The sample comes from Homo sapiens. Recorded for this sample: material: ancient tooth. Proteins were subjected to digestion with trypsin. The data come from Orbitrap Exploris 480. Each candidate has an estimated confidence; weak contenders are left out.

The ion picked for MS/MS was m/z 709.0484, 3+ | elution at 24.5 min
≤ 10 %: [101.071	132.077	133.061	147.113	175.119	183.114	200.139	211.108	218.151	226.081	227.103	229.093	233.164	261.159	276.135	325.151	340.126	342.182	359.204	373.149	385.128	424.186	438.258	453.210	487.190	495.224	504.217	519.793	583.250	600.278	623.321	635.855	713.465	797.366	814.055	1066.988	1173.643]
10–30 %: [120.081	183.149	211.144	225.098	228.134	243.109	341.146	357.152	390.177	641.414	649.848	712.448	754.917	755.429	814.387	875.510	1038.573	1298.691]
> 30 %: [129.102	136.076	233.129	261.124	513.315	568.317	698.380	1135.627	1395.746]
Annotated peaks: {"175.119": "y1 +R", "513.315": "y5", "641.414": "y6 +K", "712.448": "y7 +A", "875.510": "y8 +Y", "438.258": "y8++", "1038.573": "y9 +Y", "519.793": "y9++", "1135.627": "y10 +P", "568.317": "y10++", "1298.691": "y11 +Y", "649.848": "y11++", "1395.746": "y12 +P", "698.380": "y12++", "754.917": "y13++ +L", "228.134": "b2 +IN", "211.108": "b2-NH3", "325.151": "b3-NH3", "453.210": "b4-NH3", "600.278": "b5-NH3", "200.139": "a2", "183.149": "LP-CO internal", "211.144": "LP internal", "229.093": "NN internal", "233.129": "PY-CO internal", "233.164": "FL-CO internal", "243.109": "NQ internal", "261.124": "PY internal", "261.159": "FL internal", "276.135": "QF internal", "357.152": "NNQ internal", "390.177": "NQF internal", "424.186": "YPY internal", "495.224": "PYYA internal", "504.217": "NNQF internal", "623.321": "PYYAK internal", "101.071": "immonium Q", "120.081": "immonium F", "136.076": "immonium Y"}
Leading candidate: INNQFLPYPYYAKPAAVR, confident
PTMs: none; Molecular formula: C102H149N25O25; Calculated mass: 2124.1156 Da; Precursor mass error: +3.6 ppm; Protein match: Kappa-casein (CSN3, P02668); Specificity: one end was not made by the enzyme